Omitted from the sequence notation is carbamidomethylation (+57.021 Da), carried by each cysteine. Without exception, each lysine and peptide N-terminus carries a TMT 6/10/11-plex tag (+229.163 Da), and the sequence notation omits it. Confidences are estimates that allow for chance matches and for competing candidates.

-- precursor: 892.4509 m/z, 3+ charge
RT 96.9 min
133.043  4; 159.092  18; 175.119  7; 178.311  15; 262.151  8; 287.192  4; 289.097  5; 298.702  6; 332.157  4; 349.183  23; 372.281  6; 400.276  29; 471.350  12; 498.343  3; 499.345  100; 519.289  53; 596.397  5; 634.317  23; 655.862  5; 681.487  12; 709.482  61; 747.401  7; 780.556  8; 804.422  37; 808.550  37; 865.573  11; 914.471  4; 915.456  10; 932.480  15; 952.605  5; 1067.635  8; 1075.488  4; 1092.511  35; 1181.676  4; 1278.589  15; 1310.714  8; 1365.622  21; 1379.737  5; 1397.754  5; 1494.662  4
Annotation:
m/z 499.345: b3
m/z 709.482: b5
m/z 519.289: y5
m/z 808.550: b6
m/z 804.422: y8
m/z 1092.511: y10
m/z 400.276: b2
m/z 349.183: y3
m/z 634.317: y6
m/z 1365.622: y12
m/z 159.092: immonium W
m/z 932.480: y9
m/z 1278.589: y11
m/z 681.487: a5
m/z 471.350: a3
m/z 865.573: b7
m/z 915.456: y9-NH3
m/z 780.556: a6
m/z 262.151: y2
m/z 1067.635: b9
m/z 1310.714: b11
m/z 747.401: y7
m/z 175.119: y1
m/z 372.281: a2
m/z 1397.754: b12
m/z 1379.737: b12-H2O
m/z 952.605: b8
m/z 596.397: b4
m/z 289.097: internal CQ
m/z 914.471: y9-H2O
m/z 1075.488: y10-NH3
m/z 1494.662: y13
m/z 1181.676: b10
m/z 332.157: y3-NH3
m/z 287.192: b1
m/z 133.043: immonium C(cam)
Top hit: GLVPLVGSN(deam)NESWCQGLDGLSSR
How sure: 95%
Alternative assignments: -
PTMs: deamidation on N9 | Elemental formula: C111[13C]4H184N31[15N]O39S | Calculated monoisotopic mass: 2674.3224 Da | Precursor error: +3.2 ppm | Neutral mass: 2674.331 Da | Order taken from the database: G19-L20

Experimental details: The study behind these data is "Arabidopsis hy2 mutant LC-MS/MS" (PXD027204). Source organism: Arabidopsis thaliana. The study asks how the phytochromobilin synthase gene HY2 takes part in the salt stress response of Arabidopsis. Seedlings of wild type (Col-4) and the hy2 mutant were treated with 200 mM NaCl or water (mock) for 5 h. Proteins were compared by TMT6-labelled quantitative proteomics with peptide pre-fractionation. Conditions of this sample: strain: Col-4; material: seedlings; genotype: wild type; medium: half-strength Murashige and Skoog, 1% sucrose, agar; fraction: 5. Enzymatic digestion was performed using trypsin. Mass spectrometer: Orbitrap Fusion Lumos. Fragmentation method: HCD.